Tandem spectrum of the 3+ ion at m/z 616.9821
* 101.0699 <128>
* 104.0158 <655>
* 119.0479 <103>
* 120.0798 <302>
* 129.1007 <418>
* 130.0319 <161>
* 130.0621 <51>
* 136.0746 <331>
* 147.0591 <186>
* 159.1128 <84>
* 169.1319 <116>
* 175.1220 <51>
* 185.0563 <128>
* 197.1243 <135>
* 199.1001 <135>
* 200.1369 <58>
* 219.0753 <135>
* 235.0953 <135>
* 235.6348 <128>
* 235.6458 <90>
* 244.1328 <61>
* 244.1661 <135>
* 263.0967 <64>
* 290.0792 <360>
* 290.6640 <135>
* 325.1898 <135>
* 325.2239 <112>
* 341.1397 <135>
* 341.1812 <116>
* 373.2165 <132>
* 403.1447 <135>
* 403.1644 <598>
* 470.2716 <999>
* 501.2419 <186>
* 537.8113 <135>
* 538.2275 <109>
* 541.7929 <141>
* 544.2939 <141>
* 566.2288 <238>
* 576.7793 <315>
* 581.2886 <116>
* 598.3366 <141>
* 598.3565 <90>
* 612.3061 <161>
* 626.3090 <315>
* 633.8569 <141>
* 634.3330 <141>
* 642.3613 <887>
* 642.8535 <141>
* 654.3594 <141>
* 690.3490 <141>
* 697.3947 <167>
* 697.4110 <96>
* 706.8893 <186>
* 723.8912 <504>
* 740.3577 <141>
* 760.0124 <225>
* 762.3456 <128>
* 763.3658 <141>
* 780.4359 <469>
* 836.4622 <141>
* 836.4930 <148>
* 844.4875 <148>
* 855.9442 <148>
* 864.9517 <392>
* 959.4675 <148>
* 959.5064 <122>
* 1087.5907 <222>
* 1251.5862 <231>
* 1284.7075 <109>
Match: none found
Precursor neutral mass: 1847.924 Da

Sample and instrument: The protease here was trypsin. Spectra were acquired by HCD fragmentation.